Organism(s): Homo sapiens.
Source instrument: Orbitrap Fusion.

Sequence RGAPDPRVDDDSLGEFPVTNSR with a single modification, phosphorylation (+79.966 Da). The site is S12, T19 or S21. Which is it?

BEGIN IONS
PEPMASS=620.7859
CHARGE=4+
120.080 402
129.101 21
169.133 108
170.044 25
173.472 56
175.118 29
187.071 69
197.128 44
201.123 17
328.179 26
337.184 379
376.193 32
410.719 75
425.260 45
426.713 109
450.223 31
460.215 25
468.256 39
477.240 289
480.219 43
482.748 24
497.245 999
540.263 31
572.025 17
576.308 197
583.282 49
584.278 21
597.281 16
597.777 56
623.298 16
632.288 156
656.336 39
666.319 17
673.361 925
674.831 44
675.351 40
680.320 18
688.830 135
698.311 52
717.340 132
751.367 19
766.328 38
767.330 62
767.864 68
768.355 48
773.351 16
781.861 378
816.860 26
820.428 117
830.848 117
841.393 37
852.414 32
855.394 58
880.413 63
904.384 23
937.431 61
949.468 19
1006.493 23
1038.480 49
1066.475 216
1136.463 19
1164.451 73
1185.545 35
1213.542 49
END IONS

S12 is the site: RGAPDPRVDDDS(ph)LGEFPVTNSR. With the modification on S12 there is a fit to y6++ at 337.184, y4 at 477.240 and y6 at 673.361; with it on T19 there is not. y6++ at 337.184, y4 at 477.240 and y6 at 673.361 can be matched with the modification on S12, but not with it on S21.

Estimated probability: 0.99
Labelled peaks: {"imm F": 120.080, "internal PV-CO": 169.133, "y1": 175.118, "internal GE": 187.071, "internal PV": 197.128, "internal VT": 201.123, "y6-H2O++": 328.179, "y6++": 337.184, "y3": 376.193, "y7++": 410.719, "y4-NH3": 460.215, "internal DPRV": 468.256, "y4": 477.240, "b5-NH3": 480.219, "b9++": 482.748, "b5": 497.245, "b10++": 540.263, "y5": 576.308, "internal PRVDD": 583.282, "internal PRVDD isotope": 584.278, "b11++": 597.777, "b12-H3PO4++": 632.288, "y6-NH3": 656.336, "y6": 673.361, "b13-H3PO4++": 688.830, "internal PRVDDD": 698.311, "b14-H3PO4++": 717.340, "b14++": 766.328, "b15-H3PO4++": 781.861, "y7": 820.428, "b15++": 830.848, "b16-H3PO4++": 855.394, "b16++": 904.384, "y8": 949.468, "y9": 1006.493}